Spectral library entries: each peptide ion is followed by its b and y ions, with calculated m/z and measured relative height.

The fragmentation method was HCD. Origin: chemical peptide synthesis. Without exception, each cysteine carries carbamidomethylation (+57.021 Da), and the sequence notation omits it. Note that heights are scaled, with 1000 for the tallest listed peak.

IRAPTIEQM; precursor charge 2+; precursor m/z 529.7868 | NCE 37
150.06(570)(y1) 270.19(160)(b2)
278.12(110)(y2) 341.23(100)(b3)
539.33(810)(b5) 652.41(740)(b6)
781.46(1000)(b7) 909.52(180)(b8)

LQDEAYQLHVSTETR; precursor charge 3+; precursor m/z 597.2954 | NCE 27
242.15(220)(b2) 276.17(70)(y2)
357.18(40)(b3) 415.21(20)(y7++)
471.75(20)(y8++) 506.26(10)(y4)
535.78(50)(y9++) 593.29(100)(y5)
617.31(130)(y10++) 652.83(150)(y11++)
692.36(70)(y6) 717.35(140)(y12++)
720.32(20)(b6) 774.87(1000)(y13++)
829.42(110)(y7) 838.90(110)(y14++)
942.50(50)(y8) 1070.56(30)(y9)

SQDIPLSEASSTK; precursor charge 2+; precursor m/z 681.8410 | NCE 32
147.11(60)(y1) 216.10(310)(b2)
331.12(780)(b3) 335.19(20)(y3)
422.22(60)(y4) 444.21(60)(b4)
460.24(110)(y9++) 493.26(90)(y5)
622.30(30)(y6) 709.34(100)(y7)
822.42(40)(y8) 919.47(1000)(y9)
1032.56(70)(y10) 1147.58(130)(y11)